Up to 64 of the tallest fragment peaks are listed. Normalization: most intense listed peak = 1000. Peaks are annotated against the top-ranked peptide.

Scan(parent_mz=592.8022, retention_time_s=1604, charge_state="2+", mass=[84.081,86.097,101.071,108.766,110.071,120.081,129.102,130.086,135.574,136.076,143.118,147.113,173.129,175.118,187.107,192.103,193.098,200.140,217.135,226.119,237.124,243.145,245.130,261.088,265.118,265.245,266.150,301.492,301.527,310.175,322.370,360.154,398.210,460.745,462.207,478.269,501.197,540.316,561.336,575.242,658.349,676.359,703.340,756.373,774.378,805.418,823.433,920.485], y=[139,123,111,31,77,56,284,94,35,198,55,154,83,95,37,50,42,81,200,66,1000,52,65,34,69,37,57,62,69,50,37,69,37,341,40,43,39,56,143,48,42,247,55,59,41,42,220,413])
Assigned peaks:
mz,ion
147.113,y1
561.336,y5
676.359,y6
823.433,y7
920.485,y8
460.745,y8(2+)
265.118,b2
129.102,y1-H2O
130.086,y1-NH3
200.140,y2-H2O
658.349,y6-H2O
805.418,y7-H2O
237.124,a2
217.135,internal PF-CO
243.145,internal NK
245.130,internal PF
360.154,internal PFD
575.242,internal PFDTN
703.340,internal PFDTNK
84.081,imm K-NH3
120.081,imm F
136.076,imm Y
Proposed sequence: TYPFDTNKAK 99%
PTMs: none
Elemental formula: C54H81N13O17
Error: +2.1 ppm
Intensity explained: 73%
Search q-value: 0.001
Neutral mass: 1183.590 Da
Residues whose order the peaks leave open: T1-Y2, T6-A9

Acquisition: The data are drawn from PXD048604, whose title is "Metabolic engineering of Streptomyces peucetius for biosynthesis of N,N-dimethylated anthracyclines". The sample was taken from Streptomyces peucetius subsp. caesius. Cleavage enzyme: trypsin. For these measurements the instrument was Q Exactive HF and fragmentation was done by HCD.